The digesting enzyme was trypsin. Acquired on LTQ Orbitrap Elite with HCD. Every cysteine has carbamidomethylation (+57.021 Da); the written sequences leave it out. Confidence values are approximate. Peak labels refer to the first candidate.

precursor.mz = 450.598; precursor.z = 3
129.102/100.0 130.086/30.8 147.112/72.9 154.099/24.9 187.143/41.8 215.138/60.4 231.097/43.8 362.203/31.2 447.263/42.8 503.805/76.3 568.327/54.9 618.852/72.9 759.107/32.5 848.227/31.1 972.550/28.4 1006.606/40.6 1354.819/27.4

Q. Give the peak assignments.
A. 147.112 -> y(1)+ +K; 362.203 -> y(3)+ +SQ; 447.263 -> y(7)++; 1006.606 -> y(8)+ +I; 503.805 -> y(8)++; 568.327 -> y(9)++ +E; 618.852 -> y(10)++ +T; 215.138 -> b(2)+ +LT; 129.102 -> y(1)-H2O+; 130.086 -> y(1)-NH3+; 187.143 -> a(2)+; 231.097 -> internal TE

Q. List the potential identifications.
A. LTEIYRIVSQK [0.99]

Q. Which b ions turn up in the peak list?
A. b2.

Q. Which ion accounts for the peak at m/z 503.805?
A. The ion observed at m/z 503.805 is y(8)++. It represents the last 8 residues (IYRIVSQK), charge 2+.

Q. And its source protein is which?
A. Ras-related protein Rab-11B (RAB11B, Q15907), residues 169 to 179 (not unique: other genes encoding it, 1).